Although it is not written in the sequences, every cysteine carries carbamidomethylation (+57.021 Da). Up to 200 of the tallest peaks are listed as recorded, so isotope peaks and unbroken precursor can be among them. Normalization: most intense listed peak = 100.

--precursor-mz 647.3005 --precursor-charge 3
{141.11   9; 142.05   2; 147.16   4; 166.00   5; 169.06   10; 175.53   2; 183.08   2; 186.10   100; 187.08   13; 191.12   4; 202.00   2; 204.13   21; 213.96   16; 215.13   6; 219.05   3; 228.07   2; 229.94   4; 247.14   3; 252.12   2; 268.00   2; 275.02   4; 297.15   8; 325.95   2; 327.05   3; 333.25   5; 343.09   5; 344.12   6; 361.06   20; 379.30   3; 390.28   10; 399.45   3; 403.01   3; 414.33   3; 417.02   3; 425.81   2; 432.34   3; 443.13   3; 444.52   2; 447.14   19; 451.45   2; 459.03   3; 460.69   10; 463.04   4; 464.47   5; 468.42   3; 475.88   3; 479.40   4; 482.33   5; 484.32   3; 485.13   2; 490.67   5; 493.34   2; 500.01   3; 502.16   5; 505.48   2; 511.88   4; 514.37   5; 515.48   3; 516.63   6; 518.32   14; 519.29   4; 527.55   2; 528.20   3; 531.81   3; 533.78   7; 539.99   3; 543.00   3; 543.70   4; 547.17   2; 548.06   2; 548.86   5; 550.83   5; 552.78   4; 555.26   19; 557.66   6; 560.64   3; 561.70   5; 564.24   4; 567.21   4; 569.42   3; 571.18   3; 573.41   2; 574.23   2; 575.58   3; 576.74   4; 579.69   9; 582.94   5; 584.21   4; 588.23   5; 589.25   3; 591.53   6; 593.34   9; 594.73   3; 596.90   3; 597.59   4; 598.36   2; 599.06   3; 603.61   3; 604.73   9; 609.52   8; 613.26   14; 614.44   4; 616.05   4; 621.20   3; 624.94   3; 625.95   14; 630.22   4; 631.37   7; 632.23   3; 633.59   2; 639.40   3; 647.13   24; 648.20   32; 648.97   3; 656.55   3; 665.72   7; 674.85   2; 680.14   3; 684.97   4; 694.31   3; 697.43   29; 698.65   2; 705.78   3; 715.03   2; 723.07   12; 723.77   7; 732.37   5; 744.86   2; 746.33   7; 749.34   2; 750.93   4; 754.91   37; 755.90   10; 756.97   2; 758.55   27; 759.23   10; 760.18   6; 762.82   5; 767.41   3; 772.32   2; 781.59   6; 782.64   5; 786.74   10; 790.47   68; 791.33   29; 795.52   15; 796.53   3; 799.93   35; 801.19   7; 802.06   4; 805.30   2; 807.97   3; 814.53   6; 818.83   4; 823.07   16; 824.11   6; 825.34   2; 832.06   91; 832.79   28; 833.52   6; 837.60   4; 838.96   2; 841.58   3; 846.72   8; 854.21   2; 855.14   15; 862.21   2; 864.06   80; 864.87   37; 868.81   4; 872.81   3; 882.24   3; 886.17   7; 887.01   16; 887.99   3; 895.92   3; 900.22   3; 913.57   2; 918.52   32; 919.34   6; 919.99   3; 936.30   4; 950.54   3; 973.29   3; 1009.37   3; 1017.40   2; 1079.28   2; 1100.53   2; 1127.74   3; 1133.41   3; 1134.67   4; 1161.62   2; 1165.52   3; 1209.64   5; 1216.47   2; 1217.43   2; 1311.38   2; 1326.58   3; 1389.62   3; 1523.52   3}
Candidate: NVM[Oxidation]ADTQM[Oxidation]RETIAGGEGK
Conf.: 99%
Competing matches: none
Chemical formula: C76H130N24O31S2
Error: +1.1 ppm
Matched intensity: 33%
Bonds covered: 12 of 17
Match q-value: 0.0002
Organism: Filifactor alocis
Precursor neutral mass: 1938.880 Da
Ions assigned:
186.10 a2 or y2-H2O
864.06 y16^2+
790.47 y15^2+
754.91 y14^2+
697.43 y13^2+
204.13 y2
361.06 b3
447.14 y5
213.96 b2
795.52 b15-H2O^2+
613.26 y7-H2O
518.32 y6
759.23 b7-NH3
390.28 y4
604.73 b10^2+
609.52 y17^3+
631.37 y7
760.18 b7-NH3 iso1
732.37 y8
519.29 y6 iso1
614.44 y7-H2O iso1
632.23 y7 iso1
547.17 b5
1017.40 y10

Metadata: The sample was sourced from Filifactor alocis. The sample: material: cells; medium: fastidious anaerobe agar; time: 3 days; extract: tryptic digest (PreOmics iST). Protease used: trypsin. Tandem mass spectra were obtained on Orbitrap Fusion by means of HCD fragmentation. Fragment m/z values are accurate only to about 0.5.